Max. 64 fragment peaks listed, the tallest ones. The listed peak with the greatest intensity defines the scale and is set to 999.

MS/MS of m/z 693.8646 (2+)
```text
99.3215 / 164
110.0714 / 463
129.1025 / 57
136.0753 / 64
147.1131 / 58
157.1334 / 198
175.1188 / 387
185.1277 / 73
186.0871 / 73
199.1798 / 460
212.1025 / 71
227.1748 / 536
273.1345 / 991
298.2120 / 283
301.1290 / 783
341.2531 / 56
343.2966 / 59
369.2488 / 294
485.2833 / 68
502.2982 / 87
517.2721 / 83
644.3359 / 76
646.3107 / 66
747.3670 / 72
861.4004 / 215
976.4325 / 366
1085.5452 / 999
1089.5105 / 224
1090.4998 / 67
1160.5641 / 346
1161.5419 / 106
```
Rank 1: ILALDNTELNDR
Posterior probability: 99%
PTMs: none
Elemental formula: C58H99N17O22
Monoisotopic mass: 1385.7151 Da
Precursor error: -0.3 ppm
Share of listed intensity explained: 39%
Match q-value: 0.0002
Source protein: eIF-2-alpha kinase activator GCN1 (GCN1, P33892)
Residues: 524-535
Species: Saccharomyces cerevisiae
Peak annotations: y1 175.1188, y4 517.2721, y5 646.3107, y6 747.3670, y7 861.4004, y8 976.4325, y9 1089.5105, y10 1160.5641, b2 227.1748, b3 298.2120, a2 199.1798

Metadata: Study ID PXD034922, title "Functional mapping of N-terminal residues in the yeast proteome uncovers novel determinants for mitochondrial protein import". The material is from Saccharomyces cerevisiae. Sample conditions: strain: BY4741; material: cells; genotype: ARD1-protein A tagged; treatment: bait Ard1p (NatA); extract: IgG affinity purification of translating ribosomes (sel-TRAP). The proteins underwent trypsin digestion. These are HCD spectra acquired on Q Exactive.